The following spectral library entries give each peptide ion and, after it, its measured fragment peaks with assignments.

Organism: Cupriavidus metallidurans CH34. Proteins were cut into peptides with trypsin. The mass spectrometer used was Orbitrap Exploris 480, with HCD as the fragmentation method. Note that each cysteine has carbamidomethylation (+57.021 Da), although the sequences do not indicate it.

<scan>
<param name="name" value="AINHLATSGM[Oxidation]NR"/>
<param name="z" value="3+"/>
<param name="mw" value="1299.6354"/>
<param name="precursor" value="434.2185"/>
<m_z>136.076 147.114 157.133 161.092 171.076 175.119 185.128 215.112 223.155 224.114 227.594 234.144 235.082 251.150 252.109 256.131 261.162 289.162 296.681 335.194 337.194 338.695 347.184 348.166 365.193 372.198 408.239 419.201 429.221 436.235 437.229 493.220 507.270 509.254 516.250 521.326 529.206 545.305 549.314 580.249 602.795 617.301 620.349 670.323 681.298 688.335 734.328 752.336 783.410 801.420 865.411 866.428</m_z>
<intensity>8 9 100 7 8 23 14 8 13 8 7 9 37 9 80 6 7 18 18 6 8 7 11 13 39 7 28 6 41 38 7 30 9 8 57 6 9 6 20 38 6 36 14 8 15 37 11 17 12 19 12 8</intensity>
<ion>"" "" "a2" "" "" "y1" "b2" "" "" "" "" "" "" "" "" "" "" "y2" "" "" "" "" "" "" "int(INH)" "y3-CH4SO" "" "b4-NH3" "y4-CH4SO" "b4" "" "y4" "" "" "y5-CH4SO" "" "" "" "b5" "y5" "" "y6-CH4SO" "b6" "" "y6" "y7-CH4SO" "y7-H2O" "y7" "" "y8-CH4SO" "y8" ""</ion>
</scan>
Certainty: very strong, 99%